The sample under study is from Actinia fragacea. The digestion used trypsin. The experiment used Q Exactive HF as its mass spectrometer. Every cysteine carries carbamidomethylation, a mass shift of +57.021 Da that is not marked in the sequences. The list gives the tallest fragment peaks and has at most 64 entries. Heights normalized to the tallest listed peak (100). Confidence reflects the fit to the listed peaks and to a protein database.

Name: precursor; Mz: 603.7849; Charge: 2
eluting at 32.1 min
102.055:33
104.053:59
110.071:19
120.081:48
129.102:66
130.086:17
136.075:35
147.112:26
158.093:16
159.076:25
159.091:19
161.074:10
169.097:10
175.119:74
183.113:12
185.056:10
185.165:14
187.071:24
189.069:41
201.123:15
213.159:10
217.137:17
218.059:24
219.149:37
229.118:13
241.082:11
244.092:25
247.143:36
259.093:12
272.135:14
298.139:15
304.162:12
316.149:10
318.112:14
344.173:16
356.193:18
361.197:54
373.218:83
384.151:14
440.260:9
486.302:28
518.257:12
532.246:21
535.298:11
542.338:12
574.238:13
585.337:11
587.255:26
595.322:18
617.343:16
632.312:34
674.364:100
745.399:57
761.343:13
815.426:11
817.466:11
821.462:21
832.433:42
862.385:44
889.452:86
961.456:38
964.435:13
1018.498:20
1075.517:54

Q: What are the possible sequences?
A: {"MGEGSAGMIPTR": 0.99}

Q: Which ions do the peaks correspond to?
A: 102.055 (E immonium), 104.053 (M immonium), 158.093 (y1-NH3+), 159.076 (internal SA), 161.074 (a2+), 175.119 (y1+), 187.071 (internal GE), 189.069 (b2+), 244.092 (internal GEG), 318.112 (b3+), 356.193 (y3-NH3+), 373.218 (y3+), 486.302 (y4+), 617.343 (y5+), 674.364 (y6+), 745.399 (y7+), 832.433 (y8+), 889.452 (y9+), 1018.498 (y10+), 1075.517 (y11+)

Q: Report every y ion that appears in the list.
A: y1, y3, y4, y5, y6, y7, y8, y9, y10 and y11.

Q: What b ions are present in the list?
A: b2 and b3.